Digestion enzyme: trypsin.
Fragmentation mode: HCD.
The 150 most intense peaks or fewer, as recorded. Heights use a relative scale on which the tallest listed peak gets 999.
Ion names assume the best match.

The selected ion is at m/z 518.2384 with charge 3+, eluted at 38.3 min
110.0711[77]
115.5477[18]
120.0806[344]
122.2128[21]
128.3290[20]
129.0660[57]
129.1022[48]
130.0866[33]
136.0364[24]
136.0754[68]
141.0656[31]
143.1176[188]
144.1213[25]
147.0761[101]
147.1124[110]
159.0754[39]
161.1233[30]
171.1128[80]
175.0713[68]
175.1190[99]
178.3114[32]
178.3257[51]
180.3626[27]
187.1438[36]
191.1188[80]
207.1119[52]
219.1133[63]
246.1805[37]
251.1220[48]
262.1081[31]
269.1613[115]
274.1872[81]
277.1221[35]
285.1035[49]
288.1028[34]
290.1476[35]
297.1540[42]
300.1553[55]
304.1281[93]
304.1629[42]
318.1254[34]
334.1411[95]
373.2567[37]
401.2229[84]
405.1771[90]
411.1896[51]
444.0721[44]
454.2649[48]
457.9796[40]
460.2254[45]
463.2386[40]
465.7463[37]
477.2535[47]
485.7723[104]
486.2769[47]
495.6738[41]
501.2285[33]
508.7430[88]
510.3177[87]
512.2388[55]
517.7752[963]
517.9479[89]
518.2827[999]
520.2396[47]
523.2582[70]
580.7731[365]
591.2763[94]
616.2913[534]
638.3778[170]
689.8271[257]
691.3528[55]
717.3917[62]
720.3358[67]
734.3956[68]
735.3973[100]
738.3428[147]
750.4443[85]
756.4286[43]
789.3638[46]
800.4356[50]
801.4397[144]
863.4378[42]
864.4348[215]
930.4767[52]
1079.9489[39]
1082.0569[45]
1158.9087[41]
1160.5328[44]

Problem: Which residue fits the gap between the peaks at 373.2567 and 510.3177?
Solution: Gap 137.0610: histidine (H), residue mass 137.0589.

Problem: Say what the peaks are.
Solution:
175.12 → y1 +R
274.19 → y2 +V
373.26 → y3 +V
510.32 → y4 +H
638.38 → y6 +GA
801.44 → y7 +Y
401.22 → y7(2+)
930.48 → y8 +E
465.75 → y8(2+)
523.26 → y9(2+) +D
1160.53 → y10 +D
580.77 → y10(2+)
616.29 → y11(2+) +A
689.83 → y12(2+) +F
175.07 → b2 +SS
304.13 → b3-H2O
147.08 → a2
512.24 → parent-H2O(3+)
129.07 → internal GA
191.12 → internal FA-CO
219.11 → internal FA
334.14 → internal FAD
110.07 → imm. H
120.08 → imm. F
136.08 → imm. Y

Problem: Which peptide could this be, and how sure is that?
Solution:
1. SSFADDEYGAHVVR (prob. 99%)